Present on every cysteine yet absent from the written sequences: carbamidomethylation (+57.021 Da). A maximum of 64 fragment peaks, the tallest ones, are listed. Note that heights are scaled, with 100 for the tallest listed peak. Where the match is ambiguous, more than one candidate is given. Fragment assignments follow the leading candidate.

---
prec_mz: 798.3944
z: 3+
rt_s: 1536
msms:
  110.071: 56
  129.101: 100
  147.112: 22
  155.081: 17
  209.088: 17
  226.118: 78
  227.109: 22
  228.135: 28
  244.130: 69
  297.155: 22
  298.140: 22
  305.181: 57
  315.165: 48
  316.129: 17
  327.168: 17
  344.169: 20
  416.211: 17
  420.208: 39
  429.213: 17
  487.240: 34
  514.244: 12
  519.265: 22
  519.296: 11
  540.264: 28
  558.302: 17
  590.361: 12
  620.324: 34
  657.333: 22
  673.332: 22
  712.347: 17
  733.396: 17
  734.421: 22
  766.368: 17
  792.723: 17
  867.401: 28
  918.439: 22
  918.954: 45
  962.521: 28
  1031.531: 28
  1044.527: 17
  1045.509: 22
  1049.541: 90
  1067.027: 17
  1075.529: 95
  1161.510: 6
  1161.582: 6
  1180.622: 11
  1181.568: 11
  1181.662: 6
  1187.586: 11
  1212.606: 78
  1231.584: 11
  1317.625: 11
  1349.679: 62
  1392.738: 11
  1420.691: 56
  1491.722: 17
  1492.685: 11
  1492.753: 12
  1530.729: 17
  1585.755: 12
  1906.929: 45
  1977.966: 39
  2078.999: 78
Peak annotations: y1-H2O (129.101), y21²⁺ (1075.529), y10 (1049.541), b2-H2O (226.118), y11 (1212.606), y20 (2078.999), b2 (244.130), y12 (1349.679), y3 (305.181), y13 (1420.691), imm H (110.071), b3 (315.165), y18 (1906.929), y4 (420.208), y19 (1977.966), b10²⁺ (487.240), y6 (620.324), y9 (962.521), y10-H2O (1031.531), y1 (147.112), b3-H2O (297.155), b3-NH3 (298.140), y17²⁺ (918.439), y7 (733.396), b4 (416.211), prec-NH3³⁺ (792.723), y21-NH3²⁺ (1067.027), y14 (1491.722), b11-NH3²⁺ (514.244), b12 (1181.568)
Best candidate: DKATAAGWTAAHYSTQLTVDGTK (99%)
Formula: C104H161N29O36
Precursor error: -1.9 ppm
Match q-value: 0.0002
Taxon: Cicer arietinum
Neutral mass: 2392.161 Da
Order not fixed by the main ion series: D1-K2, G7-T9, T15-Q16, T18-V19, G21-T22

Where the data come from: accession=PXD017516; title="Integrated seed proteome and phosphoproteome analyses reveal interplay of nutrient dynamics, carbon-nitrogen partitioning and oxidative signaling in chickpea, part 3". The sample comes from Cicer arietinum. Experimental condition: material: seed; extract: TiO2 phosphopeptide enrichment. Cleavage enzyme: trypsin. The mass spectrometer was TripleTOF 6600.